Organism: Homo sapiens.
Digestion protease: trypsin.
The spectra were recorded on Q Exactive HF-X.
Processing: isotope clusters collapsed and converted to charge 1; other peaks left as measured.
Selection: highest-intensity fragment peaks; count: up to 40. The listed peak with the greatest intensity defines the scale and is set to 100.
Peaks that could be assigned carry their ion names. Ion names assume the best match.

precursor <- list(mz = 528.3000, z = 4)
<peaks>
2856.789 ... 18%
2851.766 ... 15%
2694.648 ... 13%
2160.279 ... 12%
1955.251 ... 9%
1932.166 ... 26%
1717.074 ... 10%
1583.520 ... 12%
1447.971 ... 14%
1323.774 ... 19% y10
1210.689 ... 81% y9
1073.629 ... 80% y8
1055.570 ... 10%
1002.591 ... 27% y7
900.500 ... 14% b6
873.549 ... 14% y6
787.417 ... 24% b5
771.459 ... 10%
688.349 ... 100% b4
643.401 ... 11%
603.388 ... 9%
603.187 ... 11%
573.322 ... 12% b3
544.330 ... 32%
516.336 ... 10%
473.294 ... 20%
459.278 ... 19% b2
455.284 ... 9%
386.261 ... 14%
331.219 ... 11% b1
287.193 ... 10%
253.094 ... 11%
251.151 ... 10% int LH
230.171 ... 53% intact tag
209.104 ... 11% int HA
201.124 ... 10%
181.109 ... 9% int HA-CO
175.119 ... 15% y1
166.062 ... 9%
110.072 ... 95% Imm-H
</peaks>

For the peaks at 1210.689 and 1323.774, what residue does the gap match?
Difference 113.085, in line with leucine or isoleucine (L/I) (residue mass 113.084).

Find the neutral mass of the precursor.
A neutral mass of 2109.171 Da follows from (m/z − 1.00728) × 4.

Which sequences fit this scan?
[+229.1629]-TQNDVLHAENVK[+229.1629]AGR, 0.99

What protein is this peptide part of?
Radixin (RDX, P35241), residues 545 to 559.

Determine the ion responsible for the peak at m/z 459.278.
The ion observed at m/z 459.278 is b2. It represents the first 2 residues (TQ), charge 1+.